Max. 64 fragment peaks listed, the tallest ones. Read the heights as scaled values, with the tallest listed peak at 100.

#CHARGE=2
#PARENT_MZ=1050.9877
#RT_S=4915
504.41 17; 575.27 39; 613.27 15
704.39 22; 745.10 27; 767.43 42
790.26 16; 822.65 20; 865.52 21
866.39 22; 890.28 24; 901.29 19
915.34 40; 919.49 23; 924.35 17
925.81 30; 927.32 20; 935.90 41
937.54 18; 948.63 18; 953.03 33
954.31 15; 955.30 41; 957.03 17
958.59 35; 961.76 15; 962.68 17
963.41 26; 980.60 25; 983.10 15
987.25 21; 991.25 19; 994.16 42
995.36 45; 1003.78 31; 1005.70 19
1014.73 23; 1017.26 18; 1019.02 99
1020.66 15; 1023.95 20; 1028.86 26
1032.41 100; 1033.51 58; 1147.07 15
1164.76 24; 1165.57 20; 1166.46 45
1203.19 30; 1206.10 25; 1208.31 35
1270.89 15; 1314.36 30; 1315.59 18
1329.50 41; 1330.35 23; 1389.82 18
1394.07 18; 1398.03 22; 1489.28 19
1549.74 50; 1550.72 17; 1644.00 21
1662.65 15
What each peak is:
y6 767.43
y8 +GL 937.54
y10 +ND 1166.46
y11 +Y 1329.50
y13 +GY 1549.74
y14 +L 1662.65
y16++ +FY 987.25
y8-H2O 919.49
y11 iso1 1330.35
y13 iso1 1550.72
Ranked matches: {"AGFYLGYYNDGLSYLNDR": "good"}
PTMs: none
Molecular formula: C97H133N23O30
Explained intensity: 17%
Bond coverage: 7 of 17
Stretches of unproven order: A1-G2, F3-Y4, G6-Y7, N9-D10, G11-L12, S13-R18

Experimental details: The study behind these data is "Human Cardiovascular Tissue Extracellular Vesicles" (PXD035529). The sample: organism: Homo sapiens; material: carotid artery tissue extracellular vesicles. Enzymatic digestion was performed using trypsin. Fragmentation: CID; instrument: Orbitrap Fusion Lumos. The fragment scans are low resolution (about ±0.5 m/z).